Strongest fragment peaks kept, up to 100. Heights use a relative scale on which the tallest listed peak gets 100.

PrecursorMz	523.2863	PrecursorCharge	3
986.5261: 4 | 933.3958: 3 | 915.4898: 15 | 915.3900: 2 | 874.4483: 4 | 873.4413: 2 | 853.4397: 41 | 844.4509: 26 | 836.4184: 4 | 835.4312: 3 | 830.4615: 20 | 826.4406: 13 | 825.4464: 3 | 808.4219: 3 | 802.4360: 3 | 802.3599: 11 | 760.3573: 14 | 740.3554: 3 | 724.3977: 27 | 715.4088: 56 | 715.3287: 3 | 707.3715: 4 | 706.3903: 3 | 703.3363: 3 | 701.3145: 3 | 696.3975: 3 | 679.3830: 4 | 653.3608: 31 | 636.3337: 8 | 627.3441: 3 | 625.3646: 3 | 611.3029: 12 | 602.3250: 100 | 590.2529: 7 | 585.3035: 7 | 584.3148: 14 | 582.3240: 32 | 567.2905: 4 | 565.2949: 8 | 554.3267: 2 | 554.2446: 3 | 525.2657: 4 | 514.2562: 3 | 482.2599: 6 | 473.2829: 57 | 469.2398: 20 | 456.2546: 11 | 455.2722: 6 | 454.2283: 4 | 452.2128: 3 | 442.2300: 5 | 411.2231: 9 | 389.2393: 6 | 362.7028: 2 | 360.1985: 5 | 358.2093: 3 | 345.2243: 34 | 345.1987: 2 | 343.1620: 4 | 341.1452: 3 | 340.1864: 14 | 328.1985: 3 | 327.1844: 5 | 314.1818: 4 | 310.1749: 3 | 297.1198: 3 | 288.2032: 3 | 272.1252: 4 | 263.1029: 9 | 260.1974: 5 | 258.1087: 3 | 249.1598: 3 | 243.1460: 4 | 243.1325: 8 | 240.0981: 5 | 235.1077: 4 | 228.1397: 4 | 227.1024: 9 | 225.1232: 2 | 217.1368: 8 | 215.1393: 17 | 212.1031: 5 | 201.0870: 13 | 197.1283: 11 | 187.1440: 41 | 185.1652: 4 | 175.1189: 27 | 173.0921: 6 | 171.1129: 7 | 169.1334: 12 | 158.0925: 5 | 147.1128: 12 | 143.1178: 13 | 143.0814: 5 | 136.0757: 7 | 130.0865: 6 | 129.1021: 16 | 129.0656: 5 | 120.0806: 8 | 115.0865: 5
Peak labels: 175.1189 y1, 288.2032 y2, 345.2243 y3, 473.2829 y4, 602.3250 y5, 715.4088 y6, 358.2093 y6++, 844.4509 y7, 915.4898 y8, 986.5261 y9, 243.1460 b2, 469.2398 b4, 582.3240 b5, 653.3608 b6, 327.1844 b6++, 724.3977 b7, 362.7028 b7++, 853.4397 b8, 158.0925 y1-NH3, 328.1985 y3-NH3, 455.2722 y4-H2O, 456.2546 y4-NH3, 584.3148 y5-H2O, 585.3035 y5-NH3, 826.4406 y7-H2O, 452.2128 b4-NH3, 565.2949 b5-NH3, 636.3337 b6-NH3, 706.3903 b7-H2O, 707.3715 b7-NH3, 835.4312 b8-H2O, 836.4184 b8-NH3, 554.3267 a5, 625.3646 a6, 825.4464 a8, 115.0865 internal AA-CO, 143.0814 internal AA, 173.0921 internal AE-CO, 201.0870 internal AE, 212.1031 internal NP, 215.1393 internal EI-CO, 225.1232 internal EI-H2O, 227.1024 internal PE, 240.0981 internal EQ-H2O, 243.1325 internal EI, 258.1087 internal EQ, 272.1252 internal AAE, 340.1864 internal PEI, 341.1452 internal NPE, 411.2231 internal PEIA, 454.2283 internal NPEI, 482.2599 internal PEIAA, 611.3029 internal PEIAAE
Proposed sequence: KNPEIAAEIEQGIR, probability 99%
Modified residues: none
Molecular formula: C67H114N20O23
Precursor mass error: +0.3 ppm
Cleavages seen: 11 of 13
Observed mass: 1566.837 Da
Likely co-fragmented peptide: GLLGIDDQGR (2+), giving 171.1129 b2, 360.1985 y3, 590.2529 y5, 703.3363 y6, 760.3573 y7, 873.4413 y8

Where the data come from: The digestion used trypsin. Acquired on Orbitrap Exploris 480 with HCD.